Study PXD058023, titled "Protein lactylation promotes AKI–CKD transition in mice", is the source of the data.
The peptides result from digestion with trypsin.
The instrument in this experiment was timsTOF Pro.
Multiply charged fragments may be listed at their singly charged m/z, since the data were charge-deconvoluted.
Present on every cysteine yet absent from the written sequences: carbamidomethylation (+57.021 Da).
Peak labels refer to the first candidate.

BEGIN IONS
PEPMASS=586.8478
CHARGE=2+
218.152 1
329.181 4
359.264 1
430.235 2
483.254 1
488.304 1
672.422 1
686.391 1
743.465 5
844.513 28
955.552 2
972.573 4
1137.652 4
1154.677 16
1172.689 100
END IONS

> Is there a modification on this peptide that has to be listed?
Modified: yes (lactylation on K1).

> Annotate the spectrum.
y3+ +LVK at 359.264 | y4+ +E at 488.304 | y6+ +LA at 672.422 | y7+ +A at 743.465 | y8+ +T at 844.513 | y9+ +Q at 972.573 | b2+ +K[+72.0211]Q at 329.181 | b3+ +T at 430.235 | y9-NH3+ at 955.552 | b4-H2O+ at 483.254 | precursor+ at 1172.689

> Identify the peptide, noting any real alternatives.
K[+72.0211]QTALAELVK
Probability correct: 90%
Lower-ranked matches: none

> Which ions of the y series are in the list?
y3, y4, y6, y7, y8 and y9.

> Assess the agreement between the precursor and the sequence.
Compared with the calculated m/z (586.8479), the error amounts to -0.2 ppm.